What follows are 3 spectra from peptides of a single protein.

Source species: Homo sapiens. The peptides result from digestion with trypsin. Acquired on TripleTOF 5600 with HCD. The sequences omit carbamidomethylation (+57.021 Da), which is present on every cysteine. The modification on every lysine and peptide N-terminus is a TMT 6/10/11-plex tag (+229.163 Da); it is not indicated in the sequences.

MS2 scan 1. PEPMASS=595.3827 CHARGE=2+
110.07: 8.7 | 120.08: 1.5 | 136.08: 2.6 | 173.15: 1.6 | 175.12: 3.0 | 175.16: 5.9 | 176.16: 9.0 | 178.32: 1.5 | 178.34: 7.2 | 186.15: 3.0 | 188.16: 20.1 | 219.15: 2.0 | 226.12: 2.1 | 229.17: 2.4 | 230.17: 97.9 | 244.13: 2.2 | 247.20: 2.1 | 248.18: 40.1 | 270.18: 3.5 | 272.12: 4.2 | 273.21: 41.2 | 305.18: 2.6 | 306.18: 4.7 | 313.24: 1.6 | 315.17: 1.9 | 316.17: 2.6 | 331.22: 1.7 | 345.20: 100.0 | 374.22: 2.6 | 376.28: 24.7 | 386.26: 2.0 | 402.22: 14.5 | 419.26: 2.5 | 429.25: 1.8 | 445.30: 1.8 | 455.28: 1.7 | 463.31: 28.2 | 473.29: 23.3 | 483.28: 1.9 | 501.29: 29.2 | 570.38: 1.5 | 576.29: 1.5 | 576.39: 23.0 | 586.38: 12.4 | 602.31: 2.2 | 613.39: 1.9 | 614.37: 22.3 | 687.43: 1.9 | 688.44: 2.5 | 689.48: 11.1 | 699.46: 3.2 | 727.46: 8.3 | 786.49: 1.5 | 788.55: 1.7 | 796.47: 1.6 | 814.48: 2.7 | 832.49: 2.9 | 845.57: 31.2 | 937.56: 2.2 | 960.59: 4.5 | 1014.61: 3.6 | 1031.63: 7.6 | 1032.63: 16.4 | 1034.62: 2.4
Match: N[Deamidated]GVILSK - confident
Matched peaks: [(230.17, "intact tag"), (270.18, "internal GVI"), (345.20, "b1+"), (374.22, "a2+"), (376.28, "y1+"), (386.26, "y5-NH3++"), (402.22, "b2+"), (445.30, "y2-H2O+"), (463.31, "y2+"), (473.29, "a3+"), (483.28, "b3-H2O+"), (501.29, "b3+"), (576.39, "y3+"), (586.38, "precursor-H2O++"), (614.37, "b4+"), (689.48, "y4+"), (699.46, "a5+"), (727.46, "b5+"), (786.49, "a6+"), (788.55, "y5+"), (814.48, "b6+"), (845.57, "y6+")]

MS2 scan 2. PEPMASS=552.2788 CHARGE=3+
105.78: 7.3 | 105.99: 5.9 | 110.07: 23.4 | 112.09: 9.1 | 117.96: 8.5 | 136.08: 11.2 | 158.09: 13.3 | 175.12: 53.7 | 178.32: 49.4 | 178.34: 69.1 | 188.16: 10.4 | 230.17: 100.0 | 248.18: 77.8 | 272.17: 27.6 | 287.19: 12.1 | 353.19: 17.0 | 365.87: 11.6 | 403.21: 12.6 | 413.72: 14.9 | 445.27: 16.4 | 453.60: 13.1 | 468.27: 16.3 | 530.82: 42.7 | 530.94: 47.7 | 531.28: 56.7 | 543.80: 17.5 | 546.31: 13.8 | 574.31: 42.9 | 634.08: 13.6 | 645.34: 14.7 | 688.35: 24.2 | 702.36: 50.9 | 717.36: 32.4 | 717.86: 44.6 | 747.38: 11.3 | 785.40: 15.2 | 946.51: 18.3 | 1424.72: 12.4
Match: GASQ[Deamidated]AGM[Oxidation]TGYGRPR - confident
Matched peaks: [(112.09, "imm. R-NH3"), (136.08, "imm. Y"), (158.09, "y1-NH3+"), (175.12, "y1+"), (230.17, "intact tag"), (272.17, "y2+"), (287.19, "b1+"), (353.19, "y6++"), (445.27, "b3+"), (468.27, "y4-NH3+"), (530.94, "precursor-CH4SO+++"), (531.28, "precursor-CH4SO+++ isotope"), (546.31, "a4+"), (574.31, "b4+"), (645.34, "b5+"), (688.35, "y6-NH3+"), (702.36, "b6+"), (785.40, "b7-CH4SO+")]

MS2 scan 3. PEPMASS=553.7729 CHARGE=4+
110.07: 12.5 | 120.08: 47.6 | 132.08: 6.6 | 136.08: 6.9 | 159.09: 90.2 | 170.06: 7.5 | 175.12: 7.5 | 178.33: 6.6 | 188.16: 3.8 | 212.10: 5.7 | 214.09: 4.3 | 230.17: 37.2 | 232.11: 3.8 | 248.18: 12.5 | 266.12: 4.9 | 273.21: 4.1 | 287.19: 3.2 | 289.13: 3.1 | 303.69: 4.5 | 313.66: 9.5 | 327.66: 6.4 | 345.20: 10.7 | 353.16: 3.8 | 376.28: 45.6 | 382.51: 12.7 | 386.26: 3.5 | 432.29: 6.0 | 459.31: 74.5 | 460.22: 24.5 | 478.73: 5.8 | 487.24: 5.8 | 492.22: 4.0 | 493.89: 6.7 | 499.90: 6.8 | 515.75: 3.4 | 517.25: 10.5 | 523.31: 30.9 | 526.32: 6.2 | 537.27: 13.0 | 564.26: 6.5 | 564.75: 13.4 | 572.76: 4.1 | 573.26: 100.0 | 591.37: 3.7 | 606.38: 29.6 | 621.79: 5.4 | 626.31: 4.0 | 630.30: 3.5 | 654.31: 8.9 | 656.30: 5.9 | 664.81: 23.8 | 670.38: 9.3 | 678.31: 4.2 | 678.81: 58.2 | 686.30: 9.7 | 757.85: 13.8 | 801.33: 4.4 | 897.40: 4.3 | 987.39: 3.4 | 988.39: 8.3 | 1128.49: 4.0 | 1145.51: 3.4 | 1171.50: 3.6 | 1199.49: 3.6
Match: N[Deamidated]DGHYRGDPNWFM[Oxidation]K - confident
Matched peaks: [(110.07, "imm. H"), (120.08, "imm. F"), (136.08, "imm. Y"), (159.09, "imm. W"), (212.10, "internal PN"), (230.17, "intact tag"), (327.66, "b4++"), (345.20, "b1+"), (376.28, "y1+"), (382.51, "b8+++"), (459.31, "y2-CH4SO+"), (460.22, "b2+"), (478.73, "b6-NH3++"), (487.24, "b6++"), (492.22, "internal YRGD"), (515.75, "b7++"), (517.25, "b3+"), (523.31, "y2+"), (564.26, "b8-H2O++"), (564.75, "b8-NH3++"), (573.26, "b8++"), (606.38, "y3-CH4SO+"), (621.79, "b9++"), (626.31, "a4+"), (654.31, "b4+"), (670.38, "y3+"), (678.81, "b10++"), (1128.49, "b8-NH3+"), (1145.51, "b8+")]

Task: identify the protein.
Transgelin (TAGLN, Q01995).

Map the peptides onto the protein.
NGVILSK (58-64), NDGHYRGDPNWFMK (141-154), GASQAGMTGYGRPR (184-197).

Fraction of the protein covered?
The sequence coverage is 35 of 201 residues, equal to 17%.